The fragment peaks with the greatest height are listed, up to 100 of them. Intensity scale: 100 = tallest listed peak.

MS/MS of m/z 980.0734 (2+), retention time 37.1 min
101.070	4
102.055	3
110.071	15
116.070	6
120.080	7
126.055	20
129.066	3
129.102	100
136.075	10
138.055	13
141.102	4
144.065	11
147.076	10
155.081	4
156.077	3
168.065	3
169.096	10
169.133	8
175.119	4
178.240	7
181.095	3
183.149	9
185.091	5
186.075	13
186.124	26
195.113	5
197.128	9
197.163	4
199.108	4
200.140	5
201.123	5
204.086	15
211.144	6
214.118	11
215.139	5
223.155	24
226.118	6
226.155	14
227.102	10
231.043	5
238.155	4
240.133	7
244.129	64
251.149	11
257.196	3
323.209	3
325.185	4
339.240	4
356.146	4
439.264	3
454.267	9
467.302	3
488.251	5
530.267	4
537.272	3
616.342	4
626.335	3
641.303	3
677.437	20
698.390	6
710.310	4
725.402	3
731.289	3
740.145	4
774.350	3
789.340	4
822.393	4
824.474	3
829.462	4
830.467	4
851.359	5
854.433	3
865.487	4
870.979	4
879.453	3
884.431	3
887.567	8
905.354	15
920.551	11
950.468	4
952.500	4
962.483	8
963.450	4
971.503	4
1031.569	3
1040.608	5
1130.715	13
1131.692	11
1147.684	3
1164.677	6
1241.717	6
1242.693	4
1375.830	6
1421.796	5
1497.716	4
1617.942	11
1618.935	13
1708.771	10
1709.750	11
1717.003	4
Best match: NVKPVYQPLPKLQPLPQ 98%
Modifications: none
Elemental formula: C93H151N23O23
Matched intensity: 31%
Bond coverage: 9 of 16
From protein: Flocculation protein FLO11-like (LOC103511253, A0A1S3D5Y9)
Taxon: Diaphorina citri
Ion assignments: 147.08 = y1, 244.13 = y2, 454.27 = y4, 920.55 = y8, 1130.72 = y10, 1421.80 = y12, 1617.94 = y14, 214.12 = b2, 439.26 = b4, 829.46 = b7, 129.07 = y1-18, 226.12 = y2-18, 227.10 = y2-17, 1241.72 = y11-17, 325.19 = b3-17, 186.12 = a2, 339.24 = int. LPK, 488.25 = int. PVYQ, 677.44 = int. PLPKLQ, 698.39 = int. PVYQPL, 101.07 = imm. Q, 136.08 = imm. Y, 1618.94 = y14 isotope

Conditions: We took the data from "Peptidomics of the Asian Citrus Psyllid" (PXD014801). Sample source (organism): Diaphorina citri. Measurement was carried out with no protease digestion. Mass spectrometer: Orbitrap Fusion Lumos.